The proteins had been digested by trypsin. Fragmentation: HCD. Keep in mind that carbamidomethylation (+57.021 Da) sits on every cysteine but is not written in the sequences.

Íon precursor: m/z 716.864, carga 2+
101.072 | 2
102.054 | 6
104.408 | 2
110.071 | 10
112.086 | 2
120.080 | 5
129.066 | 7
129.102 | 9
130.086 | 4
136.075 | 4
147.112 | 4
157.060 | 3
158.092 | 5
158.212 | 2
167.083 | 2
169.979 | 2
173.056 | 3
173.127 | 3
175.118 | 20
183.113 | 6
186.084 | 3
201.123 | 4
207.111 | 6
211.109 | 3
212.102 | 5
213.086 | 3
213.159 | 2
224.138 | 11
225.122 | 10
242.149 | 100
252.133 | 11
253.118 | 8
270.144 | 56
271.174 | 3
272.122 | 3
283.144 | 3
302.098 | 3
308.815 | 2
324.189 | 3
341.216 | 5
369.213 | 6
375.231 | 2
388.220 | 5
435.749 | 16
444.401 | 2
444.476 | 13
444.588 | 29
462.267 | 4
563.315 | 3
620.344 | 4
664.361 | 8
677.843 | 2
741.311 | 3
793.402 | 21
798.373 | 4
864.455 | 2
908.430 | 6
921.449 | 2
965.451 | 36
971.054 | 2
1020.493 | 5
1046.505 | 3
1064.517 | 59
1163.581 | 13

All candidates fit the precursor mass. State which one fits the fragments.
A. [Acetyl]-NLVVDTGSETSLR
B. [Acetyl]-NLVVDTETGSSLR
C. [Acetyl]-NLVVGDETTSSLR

The peptide is [Acetyl]-NLVVGDETTSSLR (C). Matched b and y ions per candidate: 8 for A, 10 for B and 13 for C.

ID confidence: confident, 99%
Matched peaks:
175.12: y1 +R
375.23: y3 +SL
462.27: y4 +S
563.32: y5 +T
664.36: y6 +T
793.40: y7 +E
908.43: y8 +D
965.45: y9 +G
1064.52: y10 +V
1163.58: y11 +V
157.06: b1 +[Acetyl]-N
270.14: b2 +L
369.21: b3 +V
158.09: y1-NH3
271.17: y2-NH3
1046.51: y10-H2O
252.13: b2-H2O
253.12: b2-NH3
129.07: a1
242.15: a2
341.22: a3
173.06: internal-GD
173.13: internal-SL-CO
183.11: internal-SL-H2O
201.12: internal-SL
213.16: internal-LV
272.12: internal-VGD
302.10: internal-GDE
102.05: Imm-E
112.09: Imm-R-NH3